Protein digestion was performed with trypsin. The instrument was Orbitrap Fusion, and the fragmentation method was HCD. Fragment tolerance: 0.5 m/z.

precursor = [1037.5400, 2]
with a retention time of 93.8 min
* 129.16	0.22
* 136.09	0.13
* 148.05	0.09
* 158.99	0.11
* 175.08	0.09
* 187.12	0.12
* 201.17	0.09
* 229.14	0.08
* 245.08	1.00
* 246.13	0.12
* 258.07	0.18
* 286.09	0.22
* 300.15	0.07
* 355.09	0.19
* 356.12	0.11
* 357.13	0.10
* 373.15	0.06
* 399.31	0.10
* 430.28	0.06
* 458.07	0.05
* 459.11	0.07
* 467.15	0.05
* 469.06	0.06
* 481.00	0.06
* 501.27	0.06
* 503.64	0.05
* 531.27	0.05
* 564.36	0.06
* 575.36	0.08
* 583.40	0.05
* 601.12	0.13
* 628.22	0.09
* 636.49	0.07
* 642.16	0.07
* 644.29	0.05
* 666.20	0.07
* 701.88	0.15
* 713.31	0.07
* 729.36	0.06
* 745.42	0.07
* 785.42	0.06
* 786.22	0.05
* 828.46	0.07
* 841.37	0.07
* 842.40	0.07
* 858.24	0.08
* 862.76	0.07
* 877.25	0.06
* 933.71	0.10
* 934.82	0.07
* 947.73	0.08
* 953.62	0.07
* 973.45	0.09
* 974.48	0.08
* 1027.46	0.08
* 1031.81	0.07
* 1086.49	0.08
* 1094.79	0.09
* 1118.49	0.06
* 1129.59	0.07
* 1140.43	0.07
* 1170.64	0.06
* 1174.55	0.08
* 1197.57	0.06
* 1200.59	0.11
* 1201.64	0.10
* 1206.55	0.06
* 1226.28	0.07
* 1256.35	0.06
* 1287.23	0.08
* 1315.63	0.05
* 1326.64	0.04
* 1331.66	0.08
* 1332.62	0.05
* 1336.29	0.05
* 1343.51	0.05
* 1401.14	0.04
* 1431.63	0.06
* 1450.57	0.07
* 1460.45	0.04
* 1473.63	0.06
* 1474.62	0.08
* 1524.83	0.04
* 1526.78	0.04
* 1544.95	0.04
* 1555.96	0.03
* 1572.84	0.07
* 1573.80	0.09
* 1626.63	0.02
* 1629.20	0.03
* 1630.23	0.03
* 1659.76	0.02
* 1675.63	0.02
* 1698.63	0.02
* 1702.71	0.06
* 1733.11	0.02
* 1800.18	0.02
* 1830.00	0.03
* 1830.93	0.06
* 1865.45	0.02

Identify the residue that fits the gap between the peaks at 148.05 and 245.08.
Gap of 97.03 observed, consistent with residue mass 97.05 for proline (P).

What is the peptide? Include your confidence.
VWIFKGEILGGMAAVEQPE 0.99

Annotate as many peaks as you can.
148.05 y1+; 158.99 Imm-W; 245.08 y2+; 258.07 a2+; 286.09 b2+; 355.09 y3-H2O+; 373.15 y3+; 399.31 b3+; 601.12 y5+; 701.88 b13++; 713.31 b6-H2O+; 973.45 b8+; 1086.49 b9+; 1197.57 y12-NH3+; 1200.59 b11+; 1201.64 b11+ 13C; 1326.64 y13-NH3+; 1331.66 b12+; 1332.62 b12+ 13C; 1343.51 y13+; 1473.63 b14+; 1572.84 b15+; 1830.00 b17+

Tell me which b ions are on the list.
b2, b3, b8, b9, b11, b12, b13, b14, b15 and b17.